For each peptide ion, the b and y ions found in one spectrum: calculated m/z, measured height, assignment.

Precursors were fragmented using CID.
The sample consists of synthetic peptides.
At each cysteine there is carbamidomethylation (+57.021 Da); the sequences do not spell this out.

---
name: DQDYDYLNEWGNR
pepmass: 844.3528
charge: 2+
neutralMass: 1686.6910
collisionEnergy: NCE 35
mz: [775.348, 532.263, 1166.522, 888.432, 913.357, 1051.496, 1156.443, 346.183, 661.305, 1342.522, 1444.613, 800.273, 1329.586, 637.210, 1027.400, 359.120, 522.183, 1513.587, 1399.544, 722.810, 786.839, 244.093, 289.162, 526.251, 665.297, 388.178, 1572.671]
RelativeIntensity: [999, 788, 639, 608, 571, 507, 493, 380, 375, 373, 358, 355, 227, 223, 202, 148, 118, 68, 65, 56, 43, 40, 33, 13, 12, 2, 1]
annotation: ["y6+", "y4+", "y9+", "y7+", "b7+", "y8+", "b9+", "y3+", "y5+", "b10+", "y11+", "b6+", "y10+", "b5+", "b8+", "b3+", "b4+", "b12+", "b11+", "y11++", "y12++", "b2+", "y2+", "y8++", "y10++", "y6++", "y12+"]

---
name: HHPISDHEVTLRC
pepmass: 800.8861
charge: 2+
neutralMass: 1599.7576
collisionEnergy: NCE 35
mz: [1326.647, 711.865, 732.357, 275.125, 633.815, 477.215, 914.451, 777.392, 687.321, 663.827, 549.281, 448.234, 1052.491, 1116.510, 335.150, 648.350, 1153.538, 1029.478, 526.749, 485.262, 1266.623, 615.301, 1229.594, 389.200, 572.294, 558.759, 515.243, 372.178]
RelativeIntensity: [999, 471, 321, 254, 253, 205, 193, 128, 119, 115, 91, 77, 65, 60, 53, 52, 50, 42, 41, 35, 32, 31, 24, 23, 20, 13, 12, 5]
annotation: ["y11+", "b12++", "y12++", "b2+", "b11++", "b8++", "y7+", "y6+", "b6+", "y11++", "y4+", "y3+", "b9+", "y9+", "y2+", "y5+", "b10+", "y8+", "b9++", "b4+", "b11+", "y10++", "y10+", "y6++", "b5+", "y9++", "y8++", "b3+"]

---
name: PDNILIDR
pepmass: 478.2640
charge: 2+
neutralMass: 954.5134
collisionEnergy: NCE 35
mz: [516.314, 743.441, 403.230, 440.214, 327.130, 629.398, 858.468, 213.087, 553.298, 290.146, 175.119, 781.409, 666.382, 372.224, 315.203]
RelativeIntensity: [999, 475, 397, 342, 244, 202, 187, 162, 155, 135, 109, 101, 68, 2, 2]
annotation: ["y4+", "y6+", "y3+", "b4+", "b3+", "y5+", "y7+", "b2+", "b5+", "y2+", "y1+", "b7+", "b6+", "y6++", "y5++"]

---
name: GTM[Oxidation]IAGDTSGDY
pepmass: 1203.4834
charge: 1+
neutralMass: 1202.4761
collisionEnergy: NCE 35
mz: [1022.410, 785.295, 763.329, 714.258, 850.361, 898.379, 662.281, 1045.414, 490.233, 907.383, 547.254, 542.209, 441.162, 657.236, 419.196, 354.130, 1146.462]
RelativeIntensity: [999, 655, 478, 420, 406, 305, 291, 213, 202, 153, 86, 70, 52, 49, 36, 6, 6]
annotation: ["b11+", "y8+", "b8+", "y7+", "b9+", "y9+", "b7+", "y10+", "b5+", "b10+", "b6+", "y5+", "y4+", "y6+", "b4+", "y3+", "y11+"]

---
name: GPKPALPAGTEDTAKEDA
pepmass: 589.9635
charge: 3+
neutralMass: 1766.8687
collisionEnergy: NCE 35
mz: [839.918, 782.404, 717.883, 554.244, 510.280, 564.350, 749.331, 653.836, 567.793, 462.219, 533.257, 732.440, 618.317, 445.758, 602.770, 634.304, 878.374, 366.724, 331.205, 518.725, 789.462, 490.214, 395.235, 205.082, 743.357, 334.124, 283.176, 1036.443, 1019.552, 890.509, 451.266, 979.421, 439.691, 226.137, 661.403, 1107.480, 659.312, 1204.533, 380.229, 375.169, 1306.664, 1134.579, 267.132, 1235.627, 1317.617]
RelativeIntensity: [999, 751, 615, 586, 561, 477, 346, 315, 205, 186, 184, 182, 148, 141, 136, 119, 106, 105, 104, 92, 69, 63, 61, 60, 59, 50, 41, 38, 33, 32, 28, 25, 21, 17, 11, 7, 5, 4, 4, 3, 2, 2, 1, 1, 1]
annotation: ["b17++", "b16++", "b15++", "y11++", "b11++", "b6+", "y7+", "b14++", "b12++", "y4+", "y5+", "b8+", "b13++", "b10++", "y12++", "y6+", "y8+", "b8++", "b7++", "y10++", "b9+", "y9++", "b9++", "y2+", "y15++", "y3+", "b3+", "y10+", "b11+", "b10+", "b5+", "y9+", "y8++", "b5++", "b7+", "y11+", "y13++", "y12+", "b4+", "y7++", "b14+", "b12+", "y5++", "b13+", "y13+"]

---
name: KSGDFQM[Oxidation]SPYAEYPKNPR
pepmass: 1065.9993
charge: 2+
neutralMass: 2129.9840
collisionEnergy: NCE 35
mz: [1234.621, 774.426, 611.362, 1001.952, 1321.654, 872.412, 1357.573, 1520.636, 903.468, 974.505, 1743.816, 958.436, 1468.689, 897.377, 388.183, 1859.827, 663.310, 1745.784, 386.215, 1137.569, 929.925, 930.417, 1228.530, 1157.493, 810.345, 1596.748, 535.251, 514.310, 994.430, 873.396, 617.814, 734.848, 661.330, 1617.689, 1915.864, 1956.880, 978.943, 760.822, 679.290, 1858.843, 809.348, 569.288]
RelativeIntensity: [999, 933, 874, 622, 566, 442, 335, 330, 273, 272, 252, 240, 171, 150, 137, 96, 87, 80, 77, 75, 74, 74, 72, 68, 66, 65, 47, 45, 32, 21, 18, 16, 16, 12, 11, 10, 9, 5, 4, 3, 2, 1]
annotation: ["y10+", "y6+", "y5+", "y17++", "y11+", "y14++", "b12+", "b13+", "y7+", "y8+", "y14+", "y16++", "y12+", "b8+", "b4+", "b16+", "b6+", "b15+", "y3+", "y9+", "y15++", "b16++", "b11+", "b10+", "b7+", "y13+", "b5+", "y4+", "b9+", "b15++", "y10++", "y12++", "y11++", "b14+", "y16+", "b17+", "b17++", "b13++", "b12++", "y15+", "b14++", "y9++"]

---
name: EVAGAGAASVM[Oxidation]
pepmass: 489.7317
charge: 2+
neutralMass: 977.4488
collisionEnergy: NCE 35
mz: [813.410, 166.053, 423.191, 551.249, 556.273, 627.310, 352.154, 428.214, 265.122, 679.308, 714.342, 750.345, 300.155, 229.118, 357.177, 849.413, 622.286, 494.228, 485.235]
RelativeIntensity: [999, 859, 840, 608, 596, 533, 449, 279, 279, 256, 210, 176, 104, 90, 81, 68, 68, 14, 1]
annotation: ["b10+", "y1+", "y4+", "y6+", "b7+", "b8+", "y3+", "b5+", "y2+", "y8+", "b9+", "y9+", "b3+", "b2+", "b4+", "y10+", "y7+", "y5+", "b6+"]